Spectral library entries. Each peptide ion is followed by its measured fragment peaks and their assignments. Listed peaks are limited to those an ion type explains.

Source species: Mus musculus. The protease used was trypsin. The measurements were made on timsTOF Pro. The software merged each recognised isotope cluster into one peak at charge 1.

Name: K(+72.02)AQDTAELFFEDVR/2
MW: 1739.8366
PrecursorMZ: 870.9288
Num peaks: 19
272.160 1 b2+
389.217 1 y3+
400.218 2 b3+
515.247 2 b4+
518.256 2 y4+
598.282 1 b5-H2O+
616.287 2 b5+
665.326 8 y5+
687.330 2 b6+
812.396 9 y6+
816.374 6 b7+
925.482 5 y7+
929.461 4 b8+
1054.515 2 y8+
1076.523 2 b9+
1125.556 3 y9+
1226.611 1 y10+
1341.631 2 y11+
1740.848 100 precursor+
Match confidence: probable

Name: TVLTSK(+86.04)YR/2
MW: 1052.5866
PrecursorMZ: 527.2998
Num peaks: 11
201.121 1 b2+
314.208 4 b3+
418.244 1 y6-H2O++
502.289 2 b5+
621.330 1 y4-H2O+
639.347 17 y4+
740.396 31 y5+
835.478 2 y6-H2O+
836.443 2 y6-NH3+
853.478 100 y6+
879.479 2 b7+
Match confidence: probable

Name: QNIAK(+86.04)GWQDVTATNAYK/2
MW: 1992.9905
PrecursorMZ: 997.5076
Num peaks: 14
410.204 1 b4-NH3+
427.231 2 b4+
596.306 1 y5+
624.337 1 b5-NH3+
641.362 2 b5+
667.337 1 y6+
681.355 1 b6-NH3+
698.388 1 b6+
768.386 2 y7+
1110.536 3 y10+
1353.642 4 y12+
1638.810 1 y14+
1751.915 1 y15+
1993.996 100 precursor+
Match confidence: probable

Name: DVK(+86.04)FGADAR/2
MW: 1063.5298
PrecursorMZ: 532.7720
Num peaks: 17
246.156 3 y2+
334.211 3 int(K(+86.04)F-CO)
362.208 3 int(K(+86.04)F)
401.238 3 a3+
411.224 2 b3-H2O+
429.233 42 b3+
432.220 3 y4+
489.241 51 y5+
548.304 3 a4+
576.302 9 b4+
633.321 2 b5+
704.360 2 b6+
819.386 2 b7+
832.430 4 y7-H2O+
850.440 100 y7+
949.511 3 y8+
1064.539 58 precursor+
Match confidence: probable